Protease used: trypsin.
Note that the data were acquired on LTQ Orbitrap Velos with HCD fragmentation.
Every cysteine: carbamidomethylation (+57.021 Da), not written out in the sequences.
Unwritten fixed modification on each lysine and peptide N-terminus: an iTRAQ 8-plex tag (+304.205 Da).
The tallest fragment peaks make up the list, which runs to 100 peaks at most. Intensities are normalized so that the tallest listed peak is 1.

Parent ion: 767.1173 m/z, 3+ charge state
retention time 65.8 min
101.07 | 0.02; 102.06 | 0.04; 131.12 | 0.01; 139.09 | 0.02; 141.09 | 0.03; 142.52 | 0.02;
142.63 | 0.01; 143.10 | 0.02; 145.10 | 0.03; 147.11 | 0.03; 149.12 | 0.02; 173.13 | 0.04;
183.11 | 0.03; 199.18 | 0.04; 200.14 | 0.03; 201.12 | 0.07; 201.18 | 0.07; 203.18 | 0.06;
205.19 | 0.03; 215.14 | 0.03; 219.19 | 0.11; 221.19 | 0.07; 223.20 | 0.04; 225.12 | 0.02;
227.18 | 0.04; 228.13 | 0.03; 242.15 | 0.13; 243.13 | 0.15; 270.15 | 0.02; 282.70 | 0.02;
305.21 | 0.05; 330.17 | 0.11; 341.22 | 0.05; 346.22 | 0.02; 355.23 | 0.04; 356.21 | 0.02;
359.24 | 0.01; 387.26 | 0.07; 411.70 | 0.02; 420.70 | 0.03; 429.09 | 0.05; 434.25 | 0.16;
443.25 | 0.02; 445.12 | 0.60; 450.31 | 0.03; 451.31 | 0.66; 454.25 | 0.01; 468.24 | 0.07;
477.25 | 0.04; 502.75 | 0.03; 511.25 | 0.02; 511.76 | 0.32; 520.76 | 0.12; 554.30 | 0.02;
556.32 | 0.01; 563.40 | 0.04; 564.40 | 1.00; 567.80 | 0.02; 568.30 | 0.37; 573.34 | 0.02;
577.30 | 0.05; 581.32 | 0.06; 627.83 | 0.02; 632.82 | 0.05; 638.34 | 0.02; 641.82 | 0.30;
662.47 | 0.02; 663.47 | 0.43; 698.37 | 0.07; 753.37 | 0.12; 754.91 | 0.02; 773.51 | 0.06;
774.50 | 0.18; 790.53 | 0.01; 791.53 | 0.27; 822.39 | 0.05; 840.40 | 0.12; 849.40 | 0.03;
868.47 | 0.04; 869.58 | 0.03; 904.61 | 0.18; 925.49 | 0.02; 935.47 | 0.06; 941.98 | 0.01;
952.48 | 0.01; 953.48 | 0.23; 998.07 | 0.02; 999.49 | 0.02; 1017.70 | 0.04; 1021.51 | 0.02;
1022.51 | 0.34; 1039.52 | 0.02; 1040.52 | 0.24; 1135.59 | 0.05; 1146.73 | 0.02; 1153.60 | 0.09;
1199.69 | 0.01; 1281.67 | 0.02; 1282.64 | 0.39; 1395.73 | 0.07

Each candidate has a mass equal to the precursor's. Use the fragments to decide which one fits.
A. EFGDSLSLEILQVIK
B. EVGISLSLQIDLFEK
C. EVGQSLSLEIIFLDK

The answer is A.

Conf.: very strong
Peak annotations:
y2	564.40
y1	451.31
y3	663.47
b9	1282.64
b7-H2O	1022.51
y4	791.53
b7	1040.52
b6	953.48
y5	904.61
y4-NH3	774.50
b1	434.25
int LE	243.13
int LQ	242.15
b4	753.37
b5	840.40
int SLE	330.17
b8	1153.60
int SL	201.12
b10	1395.73
y4-H2O	773.51
b2	581.32
b6-H2O	935.47
b5-H2O	822.39
cleaved tag	305.21
b8-H2O	1135.59
int LQV	341.22
imm(E)	102.06
int ILQ	355.23
int SL-CO	173.13
int IL	227.18
int IL-CO	199.18
y6	1017.70
int QV-CO	200.14
int LE-CO	215.14
int SL-H2O	183.11
int QV	228.13
imm(Q)	101.07
int LSLE	443.25
y2^2	282.70
a6	925.49
int LEI	356.21
b3	638.34
int LE-H2O	225.12
y7	1146.73